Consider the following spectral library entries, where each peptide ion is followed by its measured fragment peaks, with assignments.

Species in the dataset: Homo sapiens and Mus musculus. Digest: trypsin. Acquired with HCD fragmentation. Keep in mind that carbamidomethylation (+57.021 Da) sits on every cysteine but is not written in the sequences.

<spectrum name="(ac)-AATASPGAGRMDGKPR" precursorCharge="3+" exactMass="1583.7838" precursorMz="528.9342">
<masses>110.059 114.055 127.087 129.102 145.097 147.113 155.081 157.095 159.075 173.092 175.119 185.092 186.087 226.118 240.134 242.114 258.145 260.125 268.129 272.172 286.139 311.172 313.151 339.166 357.177 381.201 404.209 410.211 426.199 457.288 464.897 485.250 494.261 497.281 516.932 522.772 522.930 554.271 562.291 562.786 570.291 571.298 599.807 605.809 606.303 613.809 614.814 641.326 641.825 649.324 650.333 685.307 691.851 700.857 703.353 705.848 727.370 736.375 772.340 816.450 843.377 871.411 903.473 944.420</masses>
<heights>1.8 7.9 4.4 4.8 14.1 2.4 9.5 2.9 2.2 10.8 3.9 23.8 2.4 5.8 5.7 4.8 4.5 2.9 28.3 3.5 11.8 3.9 2.9 20.8 6.3 18.1 4.3 5.8 2.3 18.5 1.9 8.8 2.8 2.1 4.0 11.9 8.0 2.4 3.3 11.4 4.9 100.0 2.5 3.3 6.0 3.3 99.7 6.2 6.5 3.8 94.6 4.2 5.9 47.0 2.1 6.3 8.5 18.6 5.4 2.4 4.7 2.4 1.8 3.4</heights>
<assignment>"" "b1" "int PG-28" "" "int AT-28" "" "int PG" "a2" "int AS" "int AT" "y1" "b2" "int GAG" "int PGA" "" "int SPG" "a3" "int TAS" "b3-18" "y2" "b3" "" "int ASPG" "b4-18" "b4" "" "" "" "b5-18" "y4" "" "" "y9^2" "" "" "y10^2" "p-18^3" "" "y11-18^2" "y11-17^2" "" "y11^2" "" "y12-18^2" "y12-17^2" "" "y12^2" "y13-18^2" "y13-17^2" "" "y13^2" "" "y14-18^2" "y14^2" "y6" "b15^2" "y15-18^2" "y15^2" "" "" "" "" "" ""</assignment>
</spectrum>
Est. probability: 0.99

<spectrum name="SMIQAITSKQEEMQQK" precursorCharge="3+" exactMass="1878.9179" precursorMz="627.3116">
<masses>110.071 120.081 128.107 129.102 130.086 136.075 143.081 145.097 147.113 157.133 173.092 173.128 175.118 183.113 185.129 185.165 191.085 201.124 219.080 242.150 278.153 313.187 329.177 329.678 347.174 385.208 450.235 610.286 610.961 611.284 618.801 648.984 675.329 686.666 710.352 710.678 744.028 744.362 759.335 759.840 762.037 765.880 766.371 766.883 767.714 768.042 768.701 774.889 775.381 792.361 795.721 801.396 801.724 814.361 824.007 824.331 831.427 845.461 845.962 849.852 907.424 920.412 1135.535 1236.588</masses>
<heights>11.4 10.3 9.8 45.4 11.0 38.1 29.8 12.2 28.2 25.5 12.1 18.6 11.8 18.4 22.5 9.6 29.8 16.3 24.3 14.8 42.1 8.6 43.0 45.6 7.5 8.1 9.5 8.8 14.1 11.4 15.3 7.5 8.7 22.0 18.5 30.6 14.9 43.3 7.8 8.8 14.2 9.4 15.5 11.5 28.0 100.0 19.5 14.6 9.7 7.9 10.8 9.5 51.7 9.5 12.3 21.1 20.1 8.0 10.5 11.3 8.2 10.5 8.0 12.0</heights>
<assignment>"" "" "" "y1-18" "y1-17" "" "" "" "y1" "" "" "" "" "" "" "" "a2" "" "b2" "" "" "" "" "" "" "" "" "y10-17^2" "" "" "y10^2" "" "y11^2" "" "" "" "" "" "" "" "" "y13-18^2" "y13-17^2" "" "" "" "" "y13^2" "" "y6" "" "" "" "" "" "" "y14^2" "" "" "" "" "y7" "y9" "y10"</assignment>
</spectrum>
Est. probability: 0.99

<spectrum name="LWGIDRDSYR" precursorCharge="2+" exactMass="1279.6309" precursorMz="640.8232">
<masses>110.071 120.081 129.102 130.086 136.076 141.102 147.113 157.097 159.092 169.134 173.128 175.119 185.092 187.144 201.124 217.137 245.132 265.118 272.176 293.112 300.170 348.675 357.193 388.243 425.213 491.240 544.268 567.255 575.769 584.281 601.782 623.305 631.816 649.380 649.871 658.330 713.900 741.406 749.912 766.854 770.448 794.336 799.359 805.451 810.365 813.959 820.363 838.879 856.428 873.391 878.483 881.903 882.394 908.478 921.443 923.380 925.558 964.448 1036.463 1078.536 1096.553 1106.520 1124.545 1150.533</masses>
<heights>16.8 12.4 100.0 7.8 96.3 24.2 13.7 29.0 9.4 16.7 10.7 39.4 7.7 8.6 6.9 25.0 10.8 50.0 12.5 23.1 12.3 36.7 6.6 9.5 32.8 6.6 20.3 11.1 8.3 9.4 18.5 13.1 13.2 17.9 17.3 8.0 27.1 6.9 27.3 10.5 17.6 21.3 8.6 16.9 13.5 90.5 11.0 17.3 36.1 7.5 21.7 6.9 61.7 8.2 8.5 12.7 7.1 53.3 16.5 12.6 8.0 13.0 8.3 12.5</heights>
<assignment>"" "" "" "" "imm. Y" "" "" "" "imm. W" "" "" "y1" "" "" "" "" "" "" "a2" "" "b2" "y5^2" "b3" "" "y3" "y8^2" "" "" "y9-17^2" "y9^2" "" "" "p-18^2" "" "" "" "" "b6" "" "" "" "y6-17" "" "" "" "" "" "" "b7" "" "" "" "" "" "" "" "" "y8-17" "" "a9" "" "b9" "" "y9-17"</assignment>
</spectrum>
Est. probability: 0.99

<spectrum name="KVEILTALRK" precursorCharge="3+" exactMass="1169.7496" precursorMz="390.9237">
<masses>110.071 112.087 120.081 129.102 130.086 136.075 145.097 147.113 157.134 159.076 159.093 159.113 173.127 175.119 183.149 187.144 197.129 197.164 199.181 201.123 215.138 229.118 233.165 243.133 244.171 251.068 258.146 261.159 269.659 270.153 274.187 286.188 288.204 294.695 340.186 357.220 358.713 375.235 379.245 385.194 385.251 385.583 389.218 416.299 442.304 453.273 454.283 460.289 463.296 470.298 487.334 518.256 519.259 520.276 522.267 539.297 555.383 556.322 583.378 588.382 631.346 632.344 701.469 814.549</masses>
<heights>13.2 3.6 100.0 35.9 11.7 26.0 4.6 16.9 3.9 5.7 4.7 4.2 5.2 23.9 6.0 4.4 18.5 7.4 4.5 9.4 6.5 10.4 25.6 4.1 6.6 4.0 3.6 4.1 5.3 5.7 42.3 4.0 7.8 9.8 7.1 8.3 35.5 11.0 6.5 9.3 4.6 5.1 4.0 15.0 7.3 9.8 3.7 9.3 3.6 24.4 30.8 17.3 27.4 8.6 6.7 6.7 4.4 8.4 6.1 44.1 6.8 18.7 8.5 3.6</heights>
<assignment>"" "imm. R-17" "" "y1-18" "y1-17" "" "" "y1" "" "" "" "" "" "" "" "" "" "" "" "" "" "" "" "" "y4^2" "" "" "" "" "" "" "y2-17" "" "y5^2" "b3-17" "" "" "" "" "" "p-17^3" "p-17^3 isotope" "" "y3" "a4" "b4-17" "" "" "y8-18^2" "b4" "y4" "" "" "" "" "" "a5" "" "b5" "y5" "" "" "y6" "y7"</assignment>
</spectrum>
Est. probability: 0.99